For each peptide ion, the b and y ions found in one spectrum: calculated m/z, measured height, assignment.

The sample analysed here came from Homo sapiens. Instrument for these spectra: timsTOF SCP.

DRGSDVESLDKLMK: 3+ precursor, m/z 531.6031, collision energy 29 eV
1074.470   16% <b10>
963.518   9% <y8>
846.359   10% <b8>
834.475   27% <y7>
759.327   48% <b7>
747.443   10% <y6>
723.848   20% <b13 2+>
658.328   26% <b12 2+>
634.359   51% <y5>
630.284   71% <b6>
531.797   11% <y9 2+>
531.216   100% <b5>
519.332   53% <y4>
417.741   27% <y7 2+>
416.189   29% <b4>
391.237   18% <y3>
374.225   45% <y6 2+>
329.157   13% <b3>
278.153   32% <y2>

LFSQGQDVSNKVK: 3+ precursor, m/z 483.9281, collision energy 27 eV
974.527   25% <y9>
917.505   19% <y8>
789.446   74% <y7>
674.420   51% <y6>
668.846   53% <y12 2+>
661.330   65% <b6>
595.312   30% <y11 2+>
575.351   48% <y5>
551.796   100% <y10 2+>
488.319   24% <y4>
487.767   33% <y9 2+>
459.256   48% <y8 2+>
374.276   59% <y3>
348.192   23% <b3>
246.181   46% <y2>

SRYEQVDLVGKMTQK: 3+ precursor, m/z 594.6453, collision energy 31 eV
1147.574   5% <b10>
1090.553   18% <b9>
1019.555   13% <y9>
991.484   7% <b8>
904.528   12% <y8>
878.400   41% <b7>
818.412   17% <b14 2+>
791.444   29% <y7>
763.373   19% <b6>
754.382   17% <b13 2+>
703.858   16% <b12 2+>
692.376   100% <y6>
664.305   31% <b5>
635.354   11% <y5>
536.246   77% <b4>
510.281   21% <y9 2+>
507.260   22% <y4>
496.246   16% <b8 2+>
452.768   15% <y8 2+>
439.704   20% <b7 2+>
407.204   18% <b3>
396.226   20% <y7 2+>
382.190   17% <b6 2+>
376.219   15% <y3>
346.692   17% <y6 2+>
332.656   28% <b5 2+>
275.171   14% <y2>
244.140   17% <b2>

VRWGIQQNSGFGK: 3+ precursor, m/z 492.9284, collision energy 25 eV
868.479   21% <b7>
865.416   47% <y8>
740.420   54% <b6>
737.358   67% <y7>
612.362   96% <b5>
609.299   48% <y6>
499.278   100% <b4>
495.256   49% <y5>
442.256   53% <b3>
433.212   8% <y8 2+>
408.224   90% <y4>
351.203   26% <y3>
306.684   67% <b5 2+>
256.177   33% <b2>
250.142   87% <b4 2+>

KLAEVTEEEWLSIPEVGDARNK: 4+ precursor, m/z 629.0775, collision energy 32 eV
1298.706   46% <y12>
1185.622   35% <y11>
1036.518   34% <y18 2+>
1029.510   41% <b9>
985.506   35% <y9>
900.467   36% <b8>
888.453   45% <y8>
813.425   95% <b14 2+>
771.425   78% <b7>
759.411   41% <y7>
742.896   51% <y13 2+>
660.342   70% <y6>
649.857   61% <y12 2+>
642.382   59% <b6>
608.298   19% <b10 2+>
603.321   34% <y5>
593.315   98% <y11 2+>
549.799   73% <y10 2+>
541.334   88% <b5>
493.257   89% <y9 2+>
488.294   100% <y4>
442.266   8% <b4>
321.695   30% <b6 2+>
313.223   7% <b3>
242.186   42% <b2>